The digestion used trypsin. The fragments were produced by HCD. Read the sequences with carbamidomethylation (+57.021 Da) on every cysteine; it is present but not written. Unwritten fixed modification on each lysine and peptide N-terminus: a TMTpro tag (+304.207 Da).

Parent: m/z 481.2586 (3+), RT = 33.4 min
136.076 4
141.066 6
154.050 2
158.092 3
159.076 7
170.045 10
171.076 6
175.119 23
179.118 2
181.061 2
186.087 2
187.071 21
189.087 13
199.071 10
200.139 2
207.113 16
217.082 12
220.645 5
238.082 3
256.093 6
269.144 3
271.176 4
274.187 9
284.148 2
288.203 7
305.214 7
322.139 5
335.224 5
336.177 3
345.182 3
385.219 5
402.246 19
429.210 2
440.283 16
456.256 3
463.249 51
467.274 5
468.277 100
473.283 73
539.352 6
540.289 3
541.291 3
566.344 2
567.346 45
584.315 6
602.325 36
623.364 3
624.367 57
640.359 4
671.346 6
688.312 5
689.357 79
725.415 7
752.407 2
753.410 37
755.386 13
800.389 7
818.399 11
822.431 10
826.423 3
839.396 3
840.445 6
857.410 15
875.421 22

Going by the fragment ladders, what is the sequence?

The precursor appears at m/z 481.2586 with charge 3+; its neutral mass is 1440.754 Da.

In the y series, reading runs from the C-terminus and begins at water plus a proton (19.018):
y1 175.119: +156.101 = R
y2 288.203: +113.084 = L/I
y3 402.246: +114.043 = N
y4 473.283: +71.037 = A
y5 602.325: +129.042 = E
y6 689.357: +87.032 = S
y7 818.399: +129.042 = E
y8 875.421: +57.022 = G
MH+ exceeds the last y ion by 566.34, corresponding to a gap that could be V + Y, after taking off the terminal +304.21

b fragments, read from the N-terminus, starting with one proton (1.007):
b1 468.277: +467.270 = Y with the terminal +304.21
b2 567.346: +99.069 = V
b3 624.367: +57.021 = G
b4 753.410: +129.043 = E
b5 840.445: +87.035 = S

The matching peptide is YVGESEANIR; 1440.753 Da is its calculated mass. The steps do not tell L from I, so the letters chosen there are not shown by the ladders.

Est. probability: 99%
Fragment matches: {"b1": 468.277, "y6": 689.357, "y4": 473.283, "b3": 624.367, "b2": 567.346, "b4": 753.410, "y5": 602.325, "y1": 175.119, "y8": 875.421, "internal GE": 187.071, "y3": 402.246, "a1": 440.283, "y8-H2O": 857.410, "internal ES-CO": 189.087, "internal ES": 217.082, "y7": 818.399, "b5-H2O": 822.431, "internal ES-H2O": 199.071, "a4": 725.415, "tag ion": 305.214, "internal GE-CO": 159.076, "y7-H2O": 800.389, "y2": 288.203, "b5": 840.445, "y6-H2O": 671.346, "y5-H2O": 584.315, "a2": 539.352, "y3-NH3": 385.219, "y2-NH3": 271.176, "immonium Y": 136.076, "y1-NH3": 158.092, "y4-NH3": 456.256, "y6-H2O²⁺": 336.177, "y6²⁺": 345.182, "internal AN": 186.087, "y8-H2O²⁺": 429.210}